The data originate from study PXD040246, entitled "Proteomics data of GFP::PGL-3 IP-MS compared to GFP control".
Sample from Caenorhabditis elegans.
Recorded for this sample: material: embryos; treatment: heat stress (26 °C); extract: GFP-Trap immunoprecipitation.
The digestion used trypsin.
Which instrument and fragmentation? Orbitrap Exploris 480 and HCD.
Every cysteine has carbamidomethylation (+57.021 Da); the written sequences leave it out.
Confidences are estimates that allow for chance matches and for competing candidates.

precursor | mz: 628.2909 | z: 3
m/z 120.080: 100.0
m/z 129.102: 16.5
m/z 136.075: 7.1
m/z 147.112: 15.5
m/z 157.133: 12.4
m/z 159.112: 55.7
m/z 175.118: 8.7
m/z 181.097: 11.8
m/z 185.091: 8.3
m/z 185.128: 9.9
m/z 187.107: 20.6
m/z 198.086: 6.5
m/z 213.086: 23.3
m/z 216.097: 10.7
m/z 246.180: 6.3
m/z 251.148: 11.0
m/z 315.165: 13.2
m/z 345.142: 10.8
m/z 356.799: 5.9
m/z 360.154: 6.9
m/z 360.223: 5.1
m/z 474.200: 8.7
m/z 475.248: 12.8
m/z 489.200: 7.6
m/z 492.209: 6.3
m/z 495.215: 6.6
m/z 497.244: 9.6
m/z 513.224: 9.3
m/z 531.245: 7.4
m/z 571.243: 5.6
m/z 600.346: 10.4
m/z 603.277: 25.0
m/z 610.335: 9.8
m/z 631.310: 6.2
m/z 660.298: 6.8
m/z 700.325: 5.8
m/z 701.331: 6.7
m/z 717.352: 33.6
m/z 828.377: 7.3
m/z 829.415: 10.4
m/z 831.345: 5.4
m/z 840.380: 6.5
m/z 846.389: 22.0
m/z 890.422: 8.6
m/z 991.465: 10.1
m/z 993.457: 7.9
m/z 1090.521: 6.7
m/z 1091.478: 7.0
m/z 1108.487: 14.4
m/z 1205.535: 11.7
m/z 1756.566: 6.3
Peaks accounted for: y1 147.112 | y2 246.180 | y3 360.223 | y4 475.248 | y6 717.352 | y7 846.389 | y8 993.457 | y8++ 497.244 | y9 1108.487 | y10 1205.535 | y10++ 603.277 | b2 187.107 | b3 315.165 | b5 531.245 | y1-H2O 129.102 | y6-NH3 700.325 | y7-H2O 828.377 | y9-NH3 1091.478 | b5-H2O 513.224 | b6-H2O 660.298 | a2 159.112 | int(PD-CO) 185.091 | int(QS-H2O) 198.086 | int(PD) 213.086 | int(QS) 216.097 | int(FPD) 360.154 | int(EFPD) 489.200 | int(QSEF) 492.209 | imm(F) 120.080
Sequences that fit:
  SVQSEFPDFENQDNVK (90%)
PTMs: none
Molecular formula: C81H119N21O31
Calculated monoisotopic mass: 1881.8381 Da
Mass error: +6.8 ppm
Share of listed intensity explained: 72%
Bond coverage: 12 of 15
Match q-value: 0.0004
Taxon: Caenorhabditis elegans
Precursor neutral mass: 1881.851 Da
Order not fixed by the main ion series: S1-V2, S4-E5, N11-Q12